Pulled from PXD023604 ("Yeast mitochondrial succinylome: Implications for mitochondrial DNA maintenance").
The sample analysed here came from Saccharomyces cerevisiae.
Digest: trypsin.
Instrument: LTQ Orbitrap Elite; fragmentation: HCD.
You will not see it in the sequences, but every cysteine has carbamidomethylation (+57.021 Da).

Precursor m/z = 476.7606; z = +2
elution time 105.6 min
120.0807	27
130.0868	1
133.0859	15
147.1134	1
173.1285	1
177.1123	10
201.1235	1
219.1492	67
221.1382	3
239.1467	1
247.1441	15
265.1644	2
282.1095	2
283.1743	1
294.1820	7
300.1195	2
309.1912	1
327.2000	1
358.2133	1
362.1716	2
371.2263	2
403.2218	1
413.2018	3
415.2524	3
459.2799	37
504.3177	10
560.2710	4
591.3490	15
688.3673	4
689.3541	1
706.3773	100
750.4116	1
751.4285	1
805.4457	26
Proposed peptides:
- FVDSPLFK (prob. 0.99)
Modifications: none
Calculated mass: 951.5066 Da
Precursor error: +0.1 ppm
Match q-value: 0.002
Stretches of unproven order: P5-L6
Interpreted peaks: {"F immonium": 120.0807, "y1-17": 130.0868, "y1": 147.1134, "a2": 219.1492, "b2": 247.1441, "DSP-18 internal": 282.1095, "y2": 294.1820, "DSP internal": 300.1195, "PLF internal": 358.2133, "b3": 362.1716, "y7^2": 403.2218, "DSPL internal": 413.2018, "y4": 504.3177, "y5": 591.3490, "y6-18": 688.3673, "y6-17": 689.3541, "y6": 706.3773, "y7": 805.4457}